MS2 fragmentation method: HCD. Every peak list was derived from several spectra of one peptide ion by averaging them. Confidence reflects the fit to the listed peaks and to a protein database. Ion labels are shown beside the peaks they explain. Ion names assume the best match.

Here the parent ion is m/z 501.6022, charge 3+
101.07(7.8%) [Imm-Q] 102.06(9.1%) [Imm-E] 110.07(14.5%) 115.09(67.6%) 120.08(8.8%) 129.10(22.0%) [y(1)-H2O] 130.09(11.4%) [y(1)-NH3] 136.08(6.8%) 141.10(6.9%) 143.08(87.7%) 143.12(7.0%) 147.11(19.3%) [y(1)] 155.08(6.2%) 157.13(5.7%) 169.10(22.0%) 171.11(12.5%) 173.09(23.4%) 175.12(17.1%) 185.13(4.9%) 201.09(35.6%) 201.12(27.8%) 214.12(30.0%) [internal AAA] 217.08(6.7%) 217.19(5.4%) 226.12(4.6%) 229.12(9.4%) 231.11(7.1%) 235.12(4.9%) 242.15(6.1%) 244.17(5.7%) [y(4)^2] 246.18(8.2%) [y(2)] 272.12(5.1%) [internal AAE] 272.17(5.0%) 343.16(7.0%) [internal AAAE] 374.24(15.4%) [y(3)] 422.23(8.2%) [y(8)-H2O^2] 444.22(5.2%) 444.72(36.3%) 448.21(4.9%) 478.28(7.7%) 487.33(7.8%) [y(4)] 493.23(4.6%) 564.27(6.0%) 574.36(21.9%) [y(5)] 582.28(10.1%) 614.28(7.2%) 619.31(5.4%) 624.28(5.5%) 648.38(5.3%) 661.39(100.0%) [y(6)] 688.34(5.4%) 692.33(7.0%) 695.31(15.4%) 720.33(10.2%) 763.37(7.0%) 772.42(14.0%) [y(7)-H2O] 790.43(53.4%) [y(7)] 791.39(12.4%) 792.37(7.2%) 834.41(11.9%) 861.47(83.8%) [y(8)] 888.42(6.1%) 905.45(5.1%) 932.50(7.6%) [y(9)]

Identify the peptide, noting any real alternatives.
GGAASRAAAESSIQVK
Estimated confidence: 99%

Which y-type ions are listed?
y1, y2, y3, y4, y5, y6, y7, y8 and y9.

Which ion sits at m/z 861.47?
m/z 861.47 represents y(8), namely the last 8 residues (AESSIQVK), charge 1+.

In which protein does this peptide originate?
DNA-directed RNA polymerase subunit beta' (rpoC, P0A8T7), residues 938 to 953.

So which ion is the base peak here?
For m/z 661.39, the assignment is y(6): the last 6 residues (SSIQVK), charge 1+.